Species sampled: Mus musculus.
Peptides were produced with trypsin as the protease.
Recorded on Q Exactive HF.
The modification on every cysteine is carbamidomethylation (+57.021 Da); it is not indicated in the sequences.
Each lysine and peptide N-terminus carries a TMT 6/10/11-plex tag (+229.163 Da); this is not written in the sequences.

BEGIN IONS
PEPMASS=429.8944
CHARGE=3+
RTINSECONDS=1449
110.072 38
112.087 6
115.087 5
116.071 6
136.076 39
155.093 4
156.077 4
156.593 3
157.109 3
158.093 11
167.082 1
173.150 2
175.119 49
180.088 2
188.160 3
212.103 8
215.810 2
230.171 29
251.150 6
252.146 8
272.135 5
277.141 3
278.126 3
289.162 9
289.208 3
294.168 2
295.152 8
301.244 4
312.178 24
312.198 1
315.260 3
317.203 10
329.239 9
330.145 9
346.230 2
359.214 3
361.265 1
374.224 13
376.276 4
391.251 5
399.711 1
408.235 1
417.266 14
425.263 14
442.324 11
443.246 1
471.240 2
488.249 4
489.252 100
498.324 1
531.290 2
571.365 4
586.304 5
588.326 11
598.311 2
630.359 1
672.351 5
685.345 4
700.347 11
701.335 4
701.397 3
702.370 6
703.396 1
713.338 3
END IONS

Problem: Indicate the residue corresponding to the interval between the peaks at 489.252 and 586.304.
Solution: For a gap of 97.052, the match is proline (P), with residue mass 97.053.

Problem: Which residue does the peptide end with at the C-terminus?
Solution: R (arginine).

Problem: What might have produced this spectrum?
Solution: SGDPNYLHR
ID confidence: 99%

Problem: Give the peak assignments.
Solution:
110.072	imm. H
112.087	imm. R-NH3
136.076	imm. Y
156.593	y2^2
157.109	y1-H2O
158.093	y1-NH3
175.119	y1
212.103	PN internal
230.171	cleaved tag
251.150	LH internal
289.208	a1
294.168	y2-H2O
295.152	y2-NH3
312.178	y2
317.203	b1
346.230	a2
374.224	b2
408.235	y3-NH3
425.263	y3
471.240	b3-H2O
488.249	PNYL internal
489.252	b3
586.304	b4
588.326	y4
672.351	a5
685.345	y5-NH3
700.347	b5
702.370	y5

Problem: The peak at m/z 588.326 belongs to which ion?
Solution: The m/z 588.326 peak is y4, meaning the last 4 residues (YLHR), charge 1+.